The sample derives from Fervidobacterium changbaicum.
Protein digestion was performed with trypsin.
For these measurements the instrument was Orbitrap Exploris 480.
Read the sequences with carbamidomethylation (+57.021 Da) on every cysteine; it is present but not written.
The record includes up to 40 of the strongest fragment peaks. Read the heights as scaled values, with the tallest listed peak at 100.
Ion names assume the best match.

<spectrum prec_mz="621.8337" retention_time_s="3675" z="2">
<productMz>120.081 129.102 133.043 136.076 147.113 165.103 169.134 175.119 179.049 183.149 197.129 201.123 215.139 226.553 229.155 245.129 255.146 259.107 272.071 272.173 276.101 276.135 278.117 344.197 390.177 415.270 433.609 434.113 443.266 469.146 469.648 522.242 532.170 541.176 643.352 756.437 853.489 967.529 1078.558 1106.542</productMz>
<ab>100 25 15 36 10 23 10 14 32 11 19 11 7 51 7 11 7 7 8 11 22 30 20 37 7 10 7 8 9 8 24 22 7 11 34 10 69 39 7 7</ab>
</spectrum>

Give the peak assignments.
175.119 y1 +R; 272.173 y2 +P; 643.352 y6; 756.437 y7 +I; 853.489 y8 +P; 967.529 y9 +N; 276.135 b2 +FQ; 390.177 b3 +N; 255.146 y2-NH3; 1078.558 y10-NH3; 259.107 b2-NH3; 201.123 internal SL; 120.081 Imm-F

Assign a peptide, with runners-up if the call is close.
FQNPIGSLNPR (confident)

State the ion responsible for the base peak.
m/z 120.081 is labelled Imm-F, which refers to the immonium ion of phenylalanine.

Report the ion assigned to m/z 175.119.
Ion: y1. m/z: 175.119. Corresponds to the last residue (R), charge 1+.